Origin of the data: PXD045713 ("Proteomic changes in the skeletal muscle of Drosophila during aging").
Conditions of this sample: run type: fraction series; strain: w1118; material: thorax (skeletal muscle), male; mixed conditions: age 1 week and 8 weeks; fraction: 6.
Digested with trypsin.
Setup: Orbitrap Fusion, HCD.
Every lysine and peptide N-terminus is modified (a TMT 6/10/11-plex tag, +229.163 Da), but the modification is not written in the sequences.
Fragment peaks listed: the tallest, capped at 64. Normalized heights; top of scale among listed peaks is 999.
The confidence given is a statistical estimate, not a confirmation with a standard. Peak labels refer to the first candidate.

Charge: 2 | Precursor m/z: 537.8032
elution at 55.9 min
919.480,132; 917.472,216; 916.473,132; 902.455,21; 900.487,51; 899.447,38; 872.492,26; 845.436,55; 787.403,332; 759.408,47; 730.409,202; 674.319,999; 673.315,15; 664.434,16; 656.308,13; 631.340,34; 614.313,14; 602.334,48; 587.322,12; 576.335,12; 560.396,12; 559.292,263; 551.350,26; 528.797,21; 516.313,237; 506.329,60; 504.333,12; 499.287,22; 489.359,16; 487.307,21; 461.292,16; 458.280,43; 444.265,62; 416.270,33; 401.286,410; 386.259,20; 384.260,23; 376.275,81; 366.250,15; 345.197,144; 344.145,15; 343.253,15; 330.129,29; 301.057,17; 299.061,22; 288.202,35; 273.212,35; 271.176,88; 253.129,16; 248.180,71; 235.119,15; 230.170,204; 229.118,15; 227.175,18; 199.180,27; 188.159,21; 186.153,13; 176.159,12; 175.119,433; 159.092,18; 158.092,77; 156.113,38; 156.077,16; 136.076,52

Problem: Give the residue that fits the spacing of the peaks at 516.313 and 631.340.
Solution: The step is 115.027; aspartate (D) has residue mass 115.027 and matches it.

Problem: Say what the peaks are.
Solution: y1 = 175.12; y2 = 288.20; y3 = 401.29; y4 = 516.31; y5 = 631.34; y6 = 730.41; b1 = 345.20; b2 = 444.27; b3 = 559.29; b4 = 674.32; b5 = 787.40; b6 = 900.49; y1-NH3 = 158.09; y2-NH3 = 271.18; y3-NH3 = 384.26; y4-NH3 = 499.29; y5-NH3 = 614.31; b4-H2O = 656.31; a2 = 416.27; a5 = 759.41; a6 = 872.49; precursor-H2O++ = 528.80; internal LL-CO = 199.18; internal LL = 227.18; internal DL = 229.12; internal VDD = 330.13; internal DDL = 344.15; tag ion = 230.17

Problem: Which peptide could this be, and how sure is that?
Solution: DVDDLLR
Probability correct: 99%
Next best: n/a

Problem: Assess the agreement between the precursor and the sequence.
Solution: Calculated m/z: 537.8033; error: -0.1 ppm.

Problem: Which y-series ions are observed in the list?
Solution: y1, y2, y3, y4, y5 and y6.

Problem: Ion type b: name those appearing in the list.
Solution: b1, b2, b3, b4, b5 and b6.

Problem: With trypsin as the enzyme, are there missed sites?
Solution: No missed cleavages.